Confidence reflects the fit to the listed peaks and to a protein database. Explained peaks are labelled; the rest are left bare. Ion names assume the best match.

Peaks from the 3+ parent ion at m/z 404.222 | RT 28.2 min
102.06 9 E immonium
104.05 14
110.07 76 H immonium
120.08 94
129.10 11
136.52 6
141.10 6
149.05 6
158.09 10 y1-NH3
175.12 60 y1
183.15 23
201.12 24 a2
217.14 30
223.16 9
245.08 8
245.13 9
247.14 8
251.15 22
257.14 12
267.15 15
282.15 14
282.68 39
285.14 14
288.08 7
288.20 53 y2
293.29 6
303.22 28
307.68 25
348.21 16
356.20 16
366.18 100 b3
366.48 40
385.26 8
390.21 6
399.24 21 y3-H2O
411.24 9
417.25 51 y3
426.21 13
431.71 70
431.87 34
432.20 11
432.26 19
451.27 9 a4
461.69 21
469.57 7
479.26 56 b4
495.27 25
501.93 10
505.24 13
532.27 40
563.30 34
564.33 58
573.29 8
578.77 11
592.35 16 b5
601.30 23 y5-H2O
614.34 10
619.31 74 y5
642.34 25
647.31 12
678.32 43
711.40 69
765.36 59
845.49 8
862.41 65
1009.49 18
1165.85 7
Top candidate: DLHIISDELR - confident, 99%
Mods: none | Calculated monoisotopic mass: 1209.6354 Da | Matched intensity: 33% | Bonds covered: 6 of 9 | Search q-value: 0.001 | Order not fixed by the main ion series: D1-H3, S6-D7

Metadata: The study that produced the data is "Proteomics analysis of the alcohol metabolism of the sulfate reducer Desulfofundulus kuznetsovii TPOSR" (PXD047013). Organism: Desulfofundulus sp. TPOSR. Proteolysis was carried out with trypsin. Peptides were fragmented with HCD and the spectra were recorded on Orbitrap Exploris 480.